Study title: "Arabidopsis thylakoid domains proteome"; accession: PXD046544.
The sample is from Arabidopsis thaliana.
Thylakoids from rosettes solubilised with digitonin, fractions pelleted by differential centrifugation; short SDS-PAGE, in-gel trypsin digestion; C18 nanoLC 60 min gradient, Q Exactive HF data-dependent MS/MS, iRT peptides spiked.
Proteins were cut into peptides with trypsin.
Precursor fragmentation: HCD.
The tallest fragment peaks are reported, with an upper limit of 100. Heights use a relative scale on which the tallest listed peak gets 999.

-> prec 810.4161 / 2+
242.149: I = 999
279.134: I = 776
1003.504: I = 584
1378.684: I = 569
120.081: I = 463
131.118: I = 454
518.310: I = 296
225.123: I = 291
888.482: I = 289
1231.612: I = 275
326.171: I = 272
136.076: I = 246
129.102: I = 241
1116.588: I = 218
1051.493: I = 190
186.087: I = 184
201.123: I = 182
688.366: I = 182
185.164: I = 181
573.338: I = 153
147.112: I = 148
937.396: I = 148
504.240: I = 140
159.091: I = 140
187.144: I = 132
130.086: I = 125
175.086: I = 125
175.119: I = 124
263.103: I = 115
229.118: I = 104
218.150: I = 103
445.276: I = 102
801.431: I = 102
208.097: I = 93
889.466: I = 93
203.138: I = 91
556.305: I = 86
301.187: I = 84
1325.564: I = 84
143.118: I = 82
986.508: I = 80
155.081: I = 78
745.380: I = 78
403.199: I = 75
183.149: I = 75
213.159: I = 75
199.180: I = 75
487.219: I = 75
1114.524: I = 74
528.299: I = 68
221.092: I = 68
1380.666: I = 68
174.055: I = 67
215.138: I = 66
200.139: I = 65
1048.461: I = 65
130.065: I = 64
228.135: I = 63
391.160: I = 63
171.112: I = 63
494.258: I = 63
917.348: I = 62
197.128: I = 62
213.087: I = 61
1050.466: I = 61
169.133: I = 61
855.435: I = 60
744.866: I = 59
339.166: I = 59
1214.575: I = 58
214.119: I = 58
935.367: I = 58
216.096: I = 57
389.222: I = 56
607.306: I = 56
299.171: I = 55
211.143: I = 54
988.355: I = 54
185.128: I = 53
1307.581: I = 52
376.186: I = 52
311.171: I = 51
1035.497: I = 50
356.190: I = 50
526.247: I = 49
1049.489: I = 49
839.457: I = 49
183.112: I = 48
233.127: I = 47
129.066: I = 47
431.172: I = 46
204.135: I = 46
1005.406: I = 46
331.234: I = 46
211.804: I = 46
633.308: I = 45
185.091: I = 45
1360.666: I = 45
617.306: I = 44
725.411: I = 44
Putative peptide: LQFDLDSLDQNLAK (low); else LQFDIDSLDQNLAK (low)
Neutral mass: 1618.818 Da
Peak annotations, assuming the first: {"imm F": 120.081, "y1-H2O": 129.102, "y1-NH3": 130.086, "y1": 147.112, "internal-LA": 185.128, "y2-H2O": 200.139, "y2-NH3": 201.123, "y2": 218.150, "b2-NH3": 225.123, "internal-NL": 228.135, "internal-DL": 229.118, "b2": 242.149, "internal-FD": 263.103, "internal-NLA": 299.171, "y3": 331.234, "internal-QNL": 356.190, "internal-FDL": 376.186, "b3": 389.222, "internal-QFD": 391.160, "y4": 445.276, "b4-NH3": 487.219, "b4": 504.240, "y5-NH3": 556.305, "y5": 573.338, "y11-H2O++": 607.306, "y6": 688.366, "y13-H2O++": 744.866, "y8": 888.482, "y9": 1003.504, "y10": 1116.588, "y11-NH3": 1214.575, "y11": 1231.612, "y12-H2O": 1360.666, "y12": 1378.684}